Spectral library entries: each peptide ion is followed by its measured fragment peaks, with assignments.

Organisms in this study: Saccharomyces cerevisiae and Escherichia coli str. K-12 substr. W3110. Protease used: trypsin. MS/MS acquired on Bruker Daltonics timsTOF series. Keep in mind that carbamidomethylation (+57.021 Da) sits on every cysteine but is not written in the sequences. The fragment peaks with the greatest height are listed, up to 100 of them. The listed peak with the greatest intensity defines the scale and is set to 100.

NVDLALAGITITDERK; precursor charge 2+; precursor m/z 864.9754
(197.090,1) (b2-NH3)
(229.145,1)
(300.160,2)
(329.147,2) (b3)
(395.269,1)
(409.210,2)
(413.239,1) (int DLAL)
(414.242,3) (y3-H2O)
(442.229,8) (b4)
(450.244,1)
(467.257,1)
(495.335,1)
(496.230,1) (b5-NH3)
(513.264,11) (b5)
(513.276,2)
(513.294,2)
(527.291,2)
(547.285,1) (y4)
(582.327,2)
(584.308,1)
(598.372,1)
(600.369,1)
(626.350,8) (b6)
(648.326,2) (y5)
(648.343,1)
(680.364,4) (b7-NH3)
(697.384,4) (b7)
(737.382,1) (b8-NH3)
(738.418,1)
(754.409,2) (b8)
(761.406,2) (y6)
(808.448,1)
(850.463,2) (b9-NH3)
(856.487,1)
(856.978,2)
(862.466,8) (y7)
(867.068,1)
(867.509,1) (b9)
(975.535,2) (y8)
(1015.530,1) (y9-NH3)
(1032.564,22) (y9)
(1063.608,1) (b11-H2O)
(1103.605,14) (y10)
(1216.680,6) (y11)
(1287.718,2) (y12)
(1287.751,1)
(1288.734,3)
(1401.815,4)
(1515.835,11) (y14)
(1728.942,100) (precursor)
Certainty: near certain

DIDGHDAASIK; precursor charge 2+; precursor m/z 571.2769
(201.127,25)
(208.071,8)
(232.117,8)
(244.172,9)
(282.119,7)
(310.110,8)
(341.180,9)
(341.219,7)
(346.095,7)
(357.225,10)
(359.180,7)
(359.265,7)
(371.201,7) (y7²⁺)
(371.230,8)
(375.657,7)
(377.199,8)
(381.169,9)
(390.705,8) (y8-H2O²⁺)
(396.178,10)
(399.709,13) (y8²⁺)
(400.257,7) (y4-H2O)
(416.296,10)
(426.730,7)
(437.179,12)
(440.215,15)
(440.246,8)
(450.234,8)
(452.191,22)
(462.717,8)
(464.193,10)
(464.215,8)
(479.147,7)
(482.203,11)
(484.747,11)
(489.304,17) (y5)
(492.220,10)
(495.768,7)
(496.178,28)
(508.769,9)
(510.237,7)
(510.253,7)
(516.239,9)
(531.323,16)
(538.226,8) (b5)
(538.245,7)
(538.786,7)
(539.218,38)
(541.766,7)
(549.198,10)
(552.797,9)
(562.781,8)
(567.217,35)
(602.353,8)
(604.331,63) (y6)
(609.225,7)
(618.214,8)
(626.257,7)
(636.237,35)
(639.325,8)
(652.303,17)
(653.253,37) (b6)
(672.280,8)
(673.388,29)
(696.291,20) (a7)
(705.305,8)
(724.292,59) (b7)
(742.385,32)
(749.320,59)
(754.386,7)
(772.457,11)
(779.320,7)
(795.301,23)
(795.328,36) (b8)
(798.405,23) (y8)
(798.426,21)
(814.345,12)
(829.342,11)
(837.451,8)
(838.349,7)
(850.298,7)
(854.366,7) (a9)
(855.456,11)
(864.348,79) (b9-H2O)
(866.441,10)
(882.356,72) (b9)
(882.413,8)
(883.385,7)
(887.422,8)
(896.424,10)
(913.426,86)
(913.432,45) (y9)
(913.450,65)
(917.402,8)
(923.419,11)
(926.530,8)
(943.524,15)
(978.435,16)
(995.444,9) (b10)
(1141.543,100) (precursor)
(1143.678,21)
Certainty: near certain

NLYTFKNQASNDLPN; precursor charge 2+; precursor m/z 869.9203
(228.133,3) (b2)
(230.117,4) (y2)
(240.131,3)
(327.110,3)
(341.227,3)
(359.177,4)
(380.042,3)
(391.197,12) (b3)
(409.231,4)
(418.176,4)
(459.248,3)
(474.233,4) (b4-H2O)
(487.147,3)
(490.260,3)
(492.241,6) (b4)
(510.189,3)
(540.774,5) (b9²⁺)
(571.231,4)
(577.279,4)
(583.155,3)
(584.296,5) (b10²⁺)
(585.271,6)
(593.773,4)
(594.123,3)
(612.319,4)
(617.794,3)
(620.316,5)
(627.313,3)
(627.813,3)
(628.798,3)
(632.819,3)
(639.318,14) (b5)
(646.274,4)
(647.797,3)
(660.293,8)
(670.824,4)
(680.834,4)
(681.351,3)
(681.792,4)
(689.818,11) (b12-H2O²⁺)
(698.352,3)
(698.827,18) (b12²⁺)
(715.815,4)
(717.367,3)
(719.245,3)
(730.881,3)
(737.841,3)
(741.845,4)
(742.871,4)
(745.844,6)
(748.358,6)
(750.378,3) (b6-NH3)
(758.340,3)
(763.409,3)
(772.295,3)
(778.332,4)
(787.905,4)
(795.834,4)
(803.893,4) (b14²⁺)
(809.301,3)
(811.787,4)
(814.910,3)
(819.945,5)
(820.370,4)
(825.329,6)
(825.352,4)
(827.371,4)
(830.418,4)
(837.920,4)
(848.870,4)
(852.406,11)
(855.450,7)
(861.378,9)
(862.393,3)
(863.387,7)
(871.941,28)
(875.437,3)
(893.220,3)
(914.441,3)
(940.969,3)
(941.964,4)
(968.486,4)
(1006.451,9)
(1006.497,4)
(1017.506,6)
(1057.461,4)
(1133.486,3)
(1149.530,8)
(1226.521,4)
(1232.578,3)
(1282.619,3)
(1347.671,5)
(1396.641,4) (b12)
(1492.738,4)
(1509.731,26) (b13)
(1720.872,11)
(1721.820,11)
(1737.860,100)
(1739.698,10)
(1741.819,65)
Certainty: near certain

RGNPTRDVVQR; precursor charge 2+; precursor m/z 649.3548
(501.313,3) (y4)
(535.270,1)
(562.300,1) (b10²⁺)
(576.304,2)
(606.261,1)
(616.341,2) (y5)
(627.339,2)
(627.848,5)
(640.345,16)
(780.373,1) (b7-NH3)
(797.400,1) (b7)
(995.555,1)
(1141.608,12) (y10)
(1237.667,10)
(1254.682,10)
(1263.670,4)
(1279.676,38)
(1297.640,9)
(1297.706,100) (precursor)
Certainty: near certain